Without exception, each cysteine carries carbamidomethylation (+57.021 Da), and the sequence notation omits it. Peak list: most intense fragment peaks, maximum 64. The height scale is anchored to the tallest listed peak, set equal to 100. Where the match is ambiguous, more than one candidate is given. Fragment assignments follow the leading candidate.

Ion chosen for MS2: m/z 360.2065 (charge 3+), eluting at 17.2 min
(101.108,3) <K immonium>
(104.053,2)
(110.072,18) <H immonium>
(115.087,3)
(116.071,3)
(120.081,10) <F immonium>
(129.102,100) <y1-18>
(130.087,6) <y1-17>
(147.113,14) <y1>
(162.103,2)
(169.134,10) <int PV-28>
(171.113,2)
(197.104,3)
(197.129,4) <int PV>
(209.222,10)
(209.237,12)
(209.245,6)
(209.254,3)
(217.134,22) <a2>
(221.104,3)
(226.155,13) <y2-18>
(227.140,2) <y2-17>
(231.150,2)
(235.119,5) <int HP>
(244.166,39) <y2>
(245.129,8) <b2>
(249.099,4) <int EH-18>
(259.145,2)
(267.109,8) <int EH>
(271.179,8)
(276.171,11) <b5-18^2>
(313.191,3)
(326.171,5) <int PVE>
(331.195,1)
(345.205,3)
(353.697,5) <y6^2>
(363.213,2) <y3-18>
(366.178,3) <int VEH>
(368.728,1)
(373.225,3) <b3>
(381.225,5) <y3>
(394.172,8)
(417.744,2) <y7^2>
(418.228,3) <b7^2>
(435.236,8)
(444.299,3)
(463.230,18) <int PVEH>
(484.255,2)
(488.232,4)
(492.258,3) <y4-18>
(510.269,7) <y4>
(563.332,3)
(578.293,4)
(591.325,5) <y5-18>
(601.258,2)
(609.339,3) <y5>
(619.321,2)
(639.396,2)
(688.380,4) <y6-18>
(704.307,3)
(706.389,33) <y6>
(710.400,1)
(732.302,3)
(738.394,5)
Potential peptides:
1. PFKPVEHPK (0.99)
Modifications: none; Matched intensity: 76%; Bond coverage: 7 of 8; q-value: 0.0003; Measured neutral mass: 1077.598 Da

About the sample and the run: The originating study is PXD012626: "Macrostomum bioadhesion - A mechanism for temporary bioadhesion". Derived from Macrostomum lignano. Footprint, tail tissue or PNA pull-down proteins reduced (DTT), alkylated (iodoacetamide), digested with trypsin, chymotrypsin, V8, LysC or LysN, ZipTip C18 cleanup; nano-HPLC C18 column coupled to Q Exactive. Conditions of this sample: strain: DV1; material: tail tissue; extract: deglycosylated. Cleavage enzyme: trypsin. Instrument: Q Exactive; fragmentation: HCD.